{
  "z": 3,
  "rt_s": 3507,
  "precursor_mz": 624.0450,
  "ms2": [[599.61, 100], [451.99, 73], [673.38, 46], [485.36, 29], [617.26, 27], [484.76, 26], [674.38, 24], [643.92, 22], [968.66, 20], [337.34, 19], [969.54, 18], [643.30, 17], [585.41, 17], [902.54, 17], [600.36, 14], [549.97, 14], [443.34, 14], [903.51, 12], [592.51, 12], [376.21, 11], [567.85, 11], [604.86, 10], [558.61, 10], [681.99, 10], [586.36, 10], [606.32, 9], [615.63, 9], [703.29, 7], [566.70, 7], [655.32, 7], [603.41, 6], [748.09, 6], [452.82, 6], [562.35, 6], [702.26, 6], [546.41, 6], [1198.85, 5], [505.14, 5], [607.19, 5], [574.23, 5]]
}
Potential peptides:
* K(tmt)VQPGYPVVPAEK(tmt) [0.85]
* (tmt)-KVQPGYPVVPAEK(tmt) [0.10]
The peaks do not settle the modification site.
Mass error: +0.1 ppm
Observed mass: 1869.113 Da
Fragment annotation for the leading candidate: b9^2+ 599.61; b6^2+ 451.99; y4 673.38; y7^2+ 484.76; y4 isotope 674.38; y7 968.66; y4^2+ 337.34; y10^2+ 643.30; b3 585.41; b6 902.54; b8^2+ 549.97; b6 isotope 903.51; y1 376.21; y4-H2O 655.32

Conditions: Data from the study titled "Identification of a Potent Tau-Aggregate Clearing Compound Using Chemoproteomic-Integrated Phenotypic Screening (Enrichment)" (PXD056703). The sample comes from Homo sapiens. Peptides were generated by digestion with trypsin. The spectra come from Orbitrap Fusion Lumos, and fragmentation was by CID. Fragment m/z values are accurate only to about 0.5.